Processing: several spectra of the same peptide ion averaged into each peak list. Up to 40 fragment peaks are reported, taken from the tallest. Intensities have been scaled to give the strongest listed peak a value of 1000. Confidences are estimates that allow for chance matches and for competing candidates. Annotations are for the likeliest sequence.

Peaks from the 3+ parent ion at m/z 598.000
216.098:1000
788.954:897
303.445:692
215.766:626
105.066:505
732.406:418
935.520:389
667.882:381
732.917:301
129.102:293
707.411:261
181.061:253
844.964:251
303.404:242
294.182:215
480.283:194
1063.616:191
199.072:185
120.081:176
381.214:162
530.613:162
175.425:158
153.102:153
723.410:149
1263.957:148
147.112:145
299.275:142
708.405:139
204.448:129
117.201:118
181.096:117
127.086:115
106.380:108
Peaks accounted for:
* 147.112 = y1 +K
* 294.182 = y2 +F
* 381.214 = y3 +S
* 480.283 = y4 +V
* 707.411 = y7 +GAV
* 935.520 = y9 +DL
* 1063.616 = y10 +K
* 667.882 = y13++ +TAV
* 732.406 = y14++ +E
* 788.954 = y15++ +L
* 216.098 = b2 +SQ
* 129.102 = y1-H2O
* 723.410 = y14-H2O++
* 199.072 = b2-NH3
* 120.081 = F immonium
* 708.405 = y7 isotope
* 732.917 = y14++ isotope
Possible identities:
* SQLETAVKDLGAVVSFK, near certain, 99%
PTMs: none
Formula: C80H134N20O26
Calculated monoisotopic mass: 1790.9778 Da
Matched intensity: 58%
Cleavages seen: 10 of 16
Order taken from the database: S1-Q2, T5-V7, D9-L10, G11-V13

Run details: The sample was sourced from Escherichia coli. Fragmentation = HCD.